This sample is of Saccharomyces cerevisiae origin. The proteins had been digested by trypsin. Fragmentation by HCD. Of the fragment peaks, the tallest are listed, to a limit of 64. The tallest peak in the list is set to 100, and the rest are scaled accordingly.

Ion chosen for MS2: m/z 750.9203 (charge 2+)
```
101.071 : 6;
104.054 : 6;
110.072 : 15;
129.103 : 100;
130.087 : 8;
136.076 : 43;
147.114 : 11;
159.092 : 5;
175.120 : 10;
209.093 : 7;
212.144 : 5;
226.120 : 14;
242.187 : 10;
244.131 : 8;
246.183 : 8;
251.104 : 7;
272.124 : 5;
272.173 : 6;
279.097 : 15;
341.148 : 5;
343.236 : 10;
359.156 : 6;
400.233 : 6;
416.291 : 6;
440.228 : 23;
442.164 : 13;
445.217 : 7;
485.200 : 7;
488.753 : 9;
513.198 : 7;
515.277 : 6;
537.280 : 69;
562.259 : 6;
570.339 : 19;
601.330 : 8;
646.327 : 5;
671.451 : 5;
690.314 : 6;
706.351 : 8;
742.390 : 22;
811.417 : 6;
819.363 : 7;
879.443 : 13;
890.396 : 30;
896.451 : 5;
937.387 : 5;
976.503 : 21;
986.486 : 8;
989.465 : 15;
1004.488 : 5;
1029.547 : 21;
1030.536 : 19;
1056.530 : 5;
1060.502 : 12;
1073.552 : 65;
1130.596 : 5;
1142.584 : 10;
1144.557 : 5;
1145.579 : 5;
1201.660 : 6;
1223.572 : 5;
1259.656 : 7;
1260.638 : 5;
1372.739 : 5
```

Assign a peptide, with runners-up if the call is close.
KLETENDGVVGLVK
Chance of being right: 99%

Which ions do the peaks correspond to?
- 129.103: y_1-H2O
- 130.087: y_1-NH3
- 147.114: y_1
- 242.187: b_2
- 246.183: y_2
- 343.236: a_3
- 416.291: y_4
- 515.277: y_10 2+
- 601.330: b_5
- 671.451: y_7
- 986.486: b_9
- 1029.547: y_10
- 1130.596: y_11
- 1142.584: b_11
- 1259.656: y_12
- 1372.739: y_13

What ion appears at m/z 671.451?
m/z 671.451 is y_7: the last 7 residues (GVVGLVK), charge 1+.

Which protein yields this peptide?
Succinate dehydrogenase [ubiquinone] cytochrome b small subunit, mitochondrial (SDH4, P37298), residues 150 to 163.

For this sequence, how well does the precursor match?
m/z calculated: 750.9170. Resulting error: +4.3 ppm.

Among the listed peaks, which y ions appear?
y1, y2, y4, y7, y10, y11, y12 and y13.